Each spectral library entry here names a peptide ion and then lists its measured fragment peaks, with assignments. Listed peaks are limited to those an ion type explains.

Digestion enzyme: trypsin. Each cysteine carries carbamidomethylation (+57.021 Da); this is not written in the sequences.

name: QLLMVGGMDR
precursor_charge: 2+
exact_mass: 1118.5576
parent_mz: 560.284
mz_array: [175.1235, 214.1238, 214.1586, 217.1415, 224.1435, 225.1261, 227.1797, 242.1562, 245.1375, 246.0954, 247.0774, 273.1221, 290.1503, 337.2234, 338.2079, 355.2259, 404.1571, 460.1816, 461.1682, 478.2099, 517.2234, 518.2058, 535.2243, 551.2769, 617.2700, 634.2944, 765.3406, 878.4155, 991.5190]
intensity_array: [337, 89, 518, 100, 499, 107, 66, 182, 103, 86, 74, 323, 66, 228, 350, 91, 101, 121, 87, 119, 61, 209, 999, 73, 120, 726, 181, 475, 79]
assignment: ["y1", "VGG internal", "a2", "LM-CO internal", "b2-H2O", "b2-NH3", "LL internal", "b2", "LM internal", "GGM internal", "MD internal", "y2-NH3", "y2", "b3-H2O", "b3-NH3", "b3", "y3-NH3", "y4-H2O", "y4-NH3", "y4", "y5-H2O", "y5-NH3", "y5", "parent-H2O^2+", "y6-NH3", "y6", "y7", "y8", "y9"]
Probability correct: 99%